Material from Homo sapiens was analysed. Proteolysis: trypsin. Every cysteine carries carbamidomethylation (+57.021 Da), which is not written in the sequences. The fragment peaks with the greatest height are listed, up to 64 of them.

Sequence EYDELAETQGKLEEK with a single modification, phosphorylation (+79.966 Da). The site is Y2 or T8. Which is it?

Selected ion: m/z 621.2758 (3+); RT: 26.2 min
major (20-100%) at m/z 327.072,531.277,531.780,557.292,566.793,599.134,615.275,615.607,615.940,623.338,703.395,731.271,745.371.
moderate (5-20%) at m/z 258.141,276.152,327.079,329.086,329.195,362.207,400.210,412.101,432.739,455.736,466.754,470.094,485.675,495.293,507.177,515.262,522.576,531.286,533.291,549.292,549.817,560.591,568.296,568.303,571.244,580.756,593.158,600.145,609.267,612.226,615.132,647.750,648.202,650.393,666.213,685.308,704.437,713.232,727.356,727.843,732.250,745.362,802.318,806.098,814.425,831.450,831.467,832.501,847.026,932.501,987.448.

Y2 is the modified position, so the peptide reads EY(ph)DELAETQGKLEEK. Supporting ion data: y10 2+ at 566.793, y11 2+ at 623.338 and y13 2+ at 745.371. Fit: Y2, not T8.

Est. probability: 0.99
Assigned peaks:
- 276.152: y2 +EK
- 703.395: y6
- 831.450: y7 +Q
- 932.501: y8 +T
- 466.754: y8 2+
- 531.277: y9 2+ +E
- 566.793: y10 2+ +A
- 623.338: y11 2+ +L
- 745.371: y13 2+ +DE
- 258.141: y2-H2O
- 814.425: y7-NH3
- 470.094: b3-H2O
- 599.134: b4-H2O
- 615.275: precursor-H2O 3+
- 615.607: precursor-NH3 3+
- 531.780: y9 2+ M+1
- 615.940: precursor-NH3 3+ M+1